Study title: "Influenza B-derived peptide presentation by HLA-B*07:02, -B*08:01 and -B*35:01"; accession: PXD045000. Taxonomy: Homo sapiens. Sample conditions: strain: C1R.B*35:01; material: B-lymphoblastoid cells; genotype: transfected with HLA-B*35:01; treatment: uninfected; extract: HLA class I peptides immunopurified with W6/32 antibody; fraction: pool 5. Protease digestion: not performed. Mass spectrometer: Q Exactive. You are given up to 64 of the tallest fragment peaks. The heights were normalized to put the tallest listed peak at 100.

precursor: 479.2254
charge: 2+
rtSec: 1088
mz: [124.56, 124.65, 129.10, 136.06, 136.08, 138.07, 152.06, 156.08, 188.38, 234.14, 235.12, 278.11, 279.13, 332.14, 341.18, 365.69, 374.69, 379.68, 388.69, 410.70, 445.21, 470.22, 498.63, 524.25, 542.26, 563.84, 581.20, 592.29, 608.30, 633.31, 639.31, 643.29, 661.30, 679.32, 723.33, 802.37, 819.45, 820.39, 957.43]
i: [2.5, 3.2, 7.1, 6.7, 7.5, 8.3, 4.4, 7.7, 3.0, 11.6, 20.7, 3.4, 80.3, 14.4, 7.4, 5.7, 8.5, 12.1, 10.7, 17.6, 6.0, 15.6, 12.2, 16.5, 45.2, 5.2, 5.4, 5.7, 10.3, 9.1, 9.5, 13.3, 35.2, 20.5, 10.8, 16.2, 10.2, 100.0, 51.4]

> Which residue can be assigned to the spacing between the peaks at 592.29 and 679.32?
The residue matching the gap of 87.03 is serine (S), residue mass 87.03.

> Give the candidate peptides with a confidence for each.
- HPDKGGSPY [0.99]

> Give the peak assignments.
136.08 imm. Y | 235.12 b2 | 279.13 y2 | 332.14 b3-H2O | 341.18 int. PDK | 379.68 b8-H2O(2+) | 388.69 b8(2+) | 410.70 y8(2+) | 470.22 parent-H2O(2+) | 542.26 int. PDKGGS | 592.29 b6 | 608.30 y6 | 661.30 b7-H2O | 679.32 b7 | 723.33 y7 | 802.37 y8-H2O | 820.39 y8

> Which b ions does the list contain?
b2, b6, b7 and b8.

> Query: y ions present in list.
y2, y6, y7 and y8.

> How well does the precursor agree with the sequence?
Compared with the calculated m/z (479.2249), the error amounts to +1.1 ppm.

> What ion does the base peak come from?
The signal at m/z 820.39 corresponds to y8, namely the last 8 residues (PDKGGSPY), charge 1+.